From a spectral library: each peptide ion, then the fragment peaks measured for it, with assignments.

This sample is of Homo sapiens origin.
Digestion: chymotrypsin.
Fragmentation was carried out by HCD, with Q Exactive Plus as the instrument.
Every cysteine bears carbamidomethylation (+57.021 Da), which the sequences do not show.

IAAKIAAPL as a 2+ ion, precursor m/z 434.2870
- 104.053 | 42
- 110.072 | 51
- 120.081 | 165
- 129.102 | 233
- 132.102 | 59 y1+
- 136.076 | 91
- 141.102 | 18 internal AP-CO
- 150.058 | 34
- 155.118 | 44
- 157.134 | 259 a2+
- 166.086 | 95
- 169.097 | 35 internal AP
- 178.053 | 27
- 183.149 | 30
- 185.129 | 226 b2+
- 187.144 | 48
- 188.070 | 19
- 193.097 | 29
- 200.139 | 78 internal AK
- 211.144 | 20 y2-H2O+
- 228.135 | 18
- 229.155 | 999 y2+
- 231.125 | 31
- 253.118 | 22
- 256.166 | 64 b3+
- 271.175 | 41 internal AAK
- 273.191 | 18
- 300.192 | 45 y3+
- 302.149 | 37
- 313.223 | 25 internal AKI
- 319.224 | 23
- 327.203 | 47
- 333.219 | 20
- 339.239 | 29
- 341.217 | 20
- 342.213 | 58
- 356.267 | 31 a4+
- 366.250 | 20 b4-H2O+
- 384.261 | 244 b4+
- 393.224 | 36
- 398.241 | 32
- 410.276 | 20
- 412.255 | 101
- 413.250 | 40
- 427.305 | 53
- 438.271 | 20
- 455.298 | 294
- 479.335 | 57 b5-H2O+
- 481.314 | 38
- 483.291 | 26
- 497.344 | 49 b5+
- 498.340 | 36
- 509.310 | 18
- 526.335 | 323
- 552.351 | 49
- 568.383 | 77 b6+
- 594.403 | 30
- 611.426 | 31 a7+
- 612.412 | 22 y6+
- 623.387 | 47
- 639.419 | 370 b7+
- 665.435 | 41
- 683.447 | 93 y7+
- 754.481 | 96 y8+
Conf.: 0.99

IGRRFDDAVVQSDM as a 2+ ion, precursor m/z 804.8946
- 101.071 | 63 immonium Q
- 110.072 | 38
- 120.081 | 232 immonium F
- 129.102 | 154
- 136.076 | 274
- 150.058 | 93 y1+
- 165.055 | 40
- 166.086 | 143
- 169.098 | 53
- 171.113 | 47 b2+
- 177.103 | 47
- 178.053 | 57
- 182.081 | 94
- 193.097 | 103
- 201.124 | 39
- 210.025 | 87
- 215.139 | 38
- 216.098 | 79 internal QS
- 216.135 | 45
- 223.107 | 87
- 228.134 | 155 internal VQ
- 238.119 | 47
- 241.083 | 43
- 259.092 | 147
- 265.087 | 50 y2+
- 286.141 | 39 internal DAV
- 300.192 | 109
- 331.126 | 50 internal QSD
- 354.142 | 44
- 373.209 | 113
- 430.721 | 292 b7++
- 462.163 | 75 y4-H2O+
- 480.173 | 118 y4+
- 501.778 | 68
- 507.261 | 50 b9-NH3++
- 513.229 | 41
- 515.775 | 163 b9++
- 551.312 | 38
- 565.310 | 160 b10++
- 579.240 | 81 y5+
- 629.339 | 186 b11++
- 633.313 | 37
- 668.834 | 53
- 672.858 | 79 b12++
- 681.862 | 72
- 685.330 | 74
- 728.383 | 50 b6-NH3+
- 730.367 | 999 b13++
- 731.357 | 55
- 739.373 | 603
- 745.410 | 263 b6+
- 749.350 | 92 y7+
- 762.436 | 56
- 795.886 | 187 parent-H2O++
- 843.419 | 76 b7-NH3+
- 860.438 | 297 b7+
- 914.444 | 55 b8-NH3+
- 916.362 | 48
- 916.692 | 56
- 1013.514 | 145 b9-NH3+
- 1097.499 | 56
- 1112.587 | 120 b10-NH3+
- 1179.481 | 45
- 1240.637 | 37 b11-NH3+
Conf.: 0.99

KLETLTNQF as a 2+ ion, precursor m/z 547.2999
- 101.071 | 203 immonium Q
- 102.055 | 135 immonium E
- 104.053 | 88
- 110.072 | 291
- 120.081 | 999 immonium F
- 129.102 | 771
- 132.077 | 119
- 132.102 | 85
- 136.076 | 300
- 156.077 | 74
- 165.055 | 103
- 166.086 | 863 y1+
- 173.128 | 84
- 178.054 | 97
- 182.081 | 143
- 187.144 | 88 internal TL-CO
- 197.165 | 86
- 198.087 | 66 internal TN-H2O
- 200.139 | 99
- 201.124 | 98
- 210.025 | 115
- 213.123 | 66
- 215.139 | 123 internal TL
- 216.098 | 158 internal TN
- 226.082 | 62
- 229.155 | 76
- 231.115 | 70
- 242.186 | 75 b2+
- 243.109 | 124 internal NQ
- 276.134 | 233 y2-H2O+
- 277.117 | 243 y2-NH3+
- 294.145 | 79 y2+
- 320.173 | 97
- 320.672 | 100
- 326.171 | 72
- 328.131 | 91
- 334.702 | 68 b6-H2O++
- 353.219 | 68 b3-H2O+
- 371.230 | 151 b3+
- 373.151 | 136
- 391.159 | 90 y3-NH3+
- 398.198 | 92
- 398.698 | 231
- 400.726 | 64 b7++
- 429.172 | 103
- 454.265 | 101 b4-H2O+
- 455.240 | 73
- 472.277 | 173 b4+
- 536.287 | 61
- 537.783 | 127
- 557.367 | 92 a5+
- 567.352 | 129 b5-H2O+
- 585.361 | 405 b5+
- 668.407 | 196 b6-H2O+
- 669.391 | 62 b6-NH3+
- 686.413 | 200 b6+
- 765.410 | 88
- 783.432 | 83 b7-NH3+
- 796.383 | 107
- 797.377 | 182
- 798.289 | 67
- 800.442 | 147 b7+
- 814.400 | 153
- 928.509 | 114 b8+
Conf.: 0.99

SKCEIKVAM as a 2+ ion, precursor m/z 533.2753
- 104.053 | 33 immonium M
- 105.066 | 29
- 110.072 | 26
- 120.081 | 23
- 129.102 | 999
- 130.050 | 30
- 133.032 | 26
- 133.043 | 21 immonium C(cam)
- 136.076 | 26
- 141.102 | 29
- 143.118 | 27
- 147.076 | 37
- 150.058 | 191 y1+
- 155.118 | 40
- 169.097 | 30
- 171.113 | 89
- 173.092 | 19
- 182.081 | 22
- 187.144 | 24
- 198.124 | 61 b2-H2O+
- 199.108 | 24 b2-NH3+
- 210.025 | 24
- 216.101 | 32
- 216.134 | 205 b2+
- 221.095 | 156 y2+
- 240.133 | 21
- 242.185 | 49
- 248.124 | 21
- 267.145 | 19
- 290.080 | 102
- 341.259 | 21
- 375.169 | 20
- 376.165 | 58 b3+
- 403.164 | 146 internal CEI
- 409.226 | 34
- 414.227 | 32 b7-H2O++
- 423.232 | 46 b7++
- 444.750 | 44
- 448.258 | 77 y4+
- 458.748 | 48 b8++
- 459.257 | 24
- 470.299 | 24 internal EIKV
- 489.759 | 39 y8++
- 499.304 | 23
- 505.205 | 38 b4+
- 531.260 | 47 internal KCEI
- 561.342 | 46 y5+
- 590.298 | 28 a5+
- 612.317 | 51
- 618.292 | 77 b5+
- 630.328 | 132
- 635.316 | 22
- 690.387 | 34 y6+
- 701.365 | 79
- 722.346 | 24
- 724.401 | 19
- 725.400 | 27
- 746.387 | 44 b6+
- 817.438 | 27
- 827.445 | 35 b7-H2O+
- 833.389 | 20 y7-NH3+
- 845.454 | 54 b7+
- 850.414 | 136 y7+
- 851.401 | 90
Conf.: 0.99